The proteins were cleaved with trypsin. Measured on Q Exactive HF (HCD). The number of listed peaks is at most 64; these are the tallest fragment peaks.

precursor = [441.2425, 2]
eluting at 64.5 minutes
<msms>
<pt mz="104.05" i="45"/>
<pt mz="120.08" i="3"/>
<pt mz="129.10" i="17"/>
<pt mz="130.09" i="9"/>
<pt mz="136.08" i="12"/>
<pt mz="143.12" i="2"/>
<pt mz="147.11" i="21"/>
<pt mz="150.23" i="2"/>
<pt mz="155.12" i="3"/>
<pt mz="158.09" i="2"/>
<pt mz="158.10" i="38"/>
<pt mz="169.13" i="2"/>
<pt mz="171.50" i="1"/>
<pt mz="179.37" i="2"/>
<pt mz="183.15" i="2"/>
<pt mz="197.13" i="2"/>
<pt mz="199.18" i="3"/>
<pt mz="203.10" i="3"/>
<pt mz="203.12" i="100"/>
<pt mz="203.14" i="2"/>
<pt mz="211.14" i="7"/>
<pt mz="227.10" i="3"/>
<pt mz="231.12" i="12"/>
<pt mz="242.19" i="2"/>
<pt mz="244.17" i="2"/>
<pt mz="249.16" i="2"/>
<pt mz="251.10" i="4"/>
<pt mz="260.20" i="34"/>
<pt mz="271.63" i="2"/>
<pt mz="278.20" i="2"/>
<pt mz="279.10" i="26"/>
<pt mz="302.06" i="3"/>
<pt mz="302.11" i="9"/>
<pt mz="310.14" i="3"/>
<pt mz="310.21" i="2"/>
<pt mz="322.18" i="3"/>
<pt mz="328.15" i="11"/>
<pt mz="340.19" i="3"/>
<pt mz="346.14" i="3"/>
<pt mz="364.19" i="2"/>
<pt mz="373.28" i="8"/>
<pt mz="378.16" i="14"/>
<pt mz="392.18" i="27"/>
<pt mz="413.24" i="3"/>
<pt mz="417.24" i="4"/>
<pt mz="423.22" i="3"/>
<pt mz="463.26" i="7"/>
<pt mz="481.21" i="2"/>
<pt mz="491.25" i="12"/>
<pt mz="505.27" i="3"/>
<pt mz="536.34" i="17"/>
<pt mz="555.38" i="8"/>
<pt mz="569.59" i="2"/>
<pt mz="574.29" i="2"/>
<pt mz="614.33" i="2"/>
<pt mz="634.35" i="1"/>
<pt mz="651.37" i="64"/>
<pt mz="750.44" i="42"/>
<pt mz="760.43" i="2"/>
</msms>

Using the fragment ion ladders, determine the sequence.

Neutral precursor mass: 880.470 Da, from m/z 441.2425 at charge 2+.

The y ladder begins at 19.018 (water plus a proton) and is read from the C-terminus:
y1 147.11: +128.09 = K
y2 260.20: +113.09 = L/I
y3 373.28: +113.08 = L/I
y4 536.34: +163.06 = Y
y5 651.37: +115.03 = D
y6 750.44: +99.07 = V
Mass difference, last y ion to MH+: 131.04 = M

The b ladder begins at 1.007 (a proton) and is read from the N-terminus:
b2 231.12: +230.11 = a gap consistent with M + V
b3 346.14: +115.02 = D

The spectrum is assigned to MVDYIIK, calculated mass 880.473 Da. The masses do not tell L from I, so that choice is not read from the ladders.

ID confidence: 99%
Matched peaks:
203.12  a2
651.37  y5
104.05  immonium M
750.44  y6
260.20  y2
392.18  DYI internal
279.10  DY internal
147.11  y1
129.10  y1-H2O
536.34  y4
378.16  VDY internal
231.12  b2
491.25  VDYI internal
136.08  immonium Y
130.09  y1-NH3
373.28  y3
251.10  DY-CO internal
505.27  DYII internal
346.14  b3
242.19  y2-H2O
634.35  y5-NH3